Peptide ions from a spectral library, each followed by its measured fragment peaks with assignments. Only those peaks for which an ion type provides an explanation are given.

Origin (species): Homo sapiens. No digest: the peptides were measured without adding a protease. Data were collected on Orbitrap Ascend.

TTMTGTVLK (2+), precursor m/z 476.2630
'129.102' '6' y1-H2O, '130.086' '27' y1-NH3, '131.082' '8' int TG-CO, '147.113' '6' y1, '159.077' '4' int TG,
'175.108' '25' a2, '185.093' '6' b2-H2O, '203.103' '15' b2, '205.101' '5' int TM-CO, '233.096' '2' int TM,
'260.197' '7' y2, '316.133' '4' b3-H2O, '359.265' '3' y3, '366.210' '2' y7-H2O²⁺, '391.165' '2' int TMTG,
'416.733' '3' y8-H2O²⁺, '517.339' '13' y5, '618.383' '50' y6, '731.413' '5' y7-H2O, '749.424' '100' y7,
'832.458' '3' y8-H2O, '850.473' '14' y8
Probability correct: 0.99